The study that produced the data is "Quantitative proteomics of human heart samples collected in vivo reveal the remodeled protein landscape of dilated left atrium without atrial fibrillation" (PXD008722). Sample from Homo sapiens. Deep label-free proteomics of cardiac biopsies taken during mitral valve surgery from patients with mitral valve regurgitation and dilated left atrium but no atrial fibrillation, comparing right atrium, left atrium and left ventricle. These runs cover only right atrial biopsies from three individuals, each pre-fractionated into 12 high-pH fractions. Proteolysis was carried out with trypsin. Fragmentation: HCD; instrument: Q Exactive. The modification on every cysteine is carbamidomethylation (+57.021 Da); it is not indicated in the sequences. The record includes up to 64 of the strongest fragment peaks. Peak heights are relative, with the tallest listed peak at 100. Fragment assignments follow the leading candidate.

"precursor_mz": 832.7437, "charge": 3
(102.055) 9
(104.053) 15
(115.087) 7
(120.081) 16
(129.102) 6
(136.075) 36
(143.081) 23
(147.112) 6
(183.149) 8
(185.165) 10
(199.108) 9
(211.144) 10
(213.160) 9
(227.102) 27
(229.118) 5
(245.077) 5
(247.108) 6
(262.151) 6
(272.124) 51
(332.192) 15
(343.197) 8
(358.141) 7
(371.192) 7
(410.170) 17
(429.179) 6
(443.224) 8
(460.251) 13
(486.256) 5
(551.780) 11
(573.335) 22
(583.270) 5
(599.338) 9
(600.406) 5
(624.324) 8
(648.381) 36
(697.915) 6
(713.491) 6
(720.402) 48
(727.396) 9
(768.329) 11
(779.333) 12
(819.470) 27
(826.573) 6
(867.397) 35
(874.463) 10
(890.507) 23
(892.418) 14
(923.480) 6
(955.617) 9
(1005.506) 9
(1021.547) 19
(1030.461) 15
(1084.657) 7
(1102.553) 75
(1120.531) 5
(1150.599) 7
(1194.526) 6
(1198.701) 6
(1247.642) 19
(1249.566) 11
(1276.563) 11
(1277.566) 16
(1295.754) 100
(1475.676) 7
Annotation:
147.11  y1
332.19  y3
460.25  y4
573.34  y5
720.40  y6
819.47  y7
890.51  y8
1021.55  y9
1150.60  y10
1247.64  y11
624.32  y11++
213.16  b2
486.26  b5
599.34  b6
727.40  b7
874.46  b8
1005.51  b9
1120.53  b10
1249.57  b11
1475.68  b13
129.10  y1-H2O
443.22  y4-NH3
185.17  a2
358.14  int(PEM)
429.18  int(PEMA)
102.06  E immonium
104.05  M immonium
120.08  F immonium
Ranked matches:
* LVESGIQFMDEPEMAVFLQNAK (almost certain, 99%)
Calculated mass: 2495.2076 Da; Precursor error: +0.7 ppm; Backbone bonds with an ion: 17 of 21; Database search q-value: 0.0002; Protein: Tripartite motif-containing protein 55 (TRIM55, Q9BYV6); Location: 261-282; Organism: Homo sapiens; Measured neutral mass: 2495.209 Da; Order taken from the database: L1-V2, E3-G5, N20-A21